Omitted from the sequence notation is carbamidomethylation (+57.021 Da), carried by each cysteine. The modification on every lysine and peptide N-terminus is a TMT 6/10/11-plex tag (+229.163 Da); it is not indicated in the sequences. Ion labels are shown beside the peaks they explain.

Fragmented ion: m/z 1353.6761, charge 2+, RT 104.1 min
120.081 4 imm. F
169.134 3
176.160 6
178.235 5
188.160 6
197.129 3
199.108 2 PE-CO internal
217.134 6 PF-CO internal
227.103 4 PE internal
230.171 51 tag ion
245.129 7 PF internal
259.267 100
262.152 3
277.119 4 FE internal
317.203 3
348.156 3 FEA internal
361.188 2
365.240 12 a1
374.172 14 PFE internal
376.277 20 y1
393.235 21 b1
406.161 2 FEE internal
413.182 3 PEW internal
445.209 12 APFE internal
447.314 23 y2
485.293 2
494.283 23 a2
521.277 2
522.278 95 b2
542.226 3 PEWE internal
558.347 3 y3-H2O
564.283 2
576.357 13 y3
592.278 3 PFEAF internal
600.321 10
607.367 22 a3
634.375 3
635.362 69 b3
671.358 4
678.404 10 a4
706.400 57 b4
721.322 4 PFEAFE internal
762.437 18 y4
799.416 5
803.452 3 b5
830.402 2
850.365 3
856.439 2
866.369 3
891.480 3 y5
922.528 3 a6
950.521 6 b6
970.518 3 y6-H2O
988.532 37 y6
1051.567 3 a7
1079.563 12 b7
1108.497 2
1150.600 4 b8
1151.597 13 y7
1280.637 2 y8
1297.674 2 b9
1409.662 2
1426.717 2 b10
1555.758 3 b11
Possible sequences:
- YELAPFEAFEEYPEWEAK	99%
PTMs: only the fixed ones | Chemical formula: C124[13C]8H182N22[15N]2O37 | Calculated mass: 2705.3307 Da | Explained intensity: 78% | Protein match: Aminopeptidase AmpS (ampS, P39762) | Position in protein: 69-86 | Precursor neutral mass: 2705.338 Da

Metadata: Sample from Bacillus subtilis PY79. Recorded for this sample: strain: PY79; material: mature spores; extract: high pH reversed-phase peptide fraction; fraction: 3. Proteins were cut into peptides with trypsin. The peptides were measured on Orbitrap Fusion.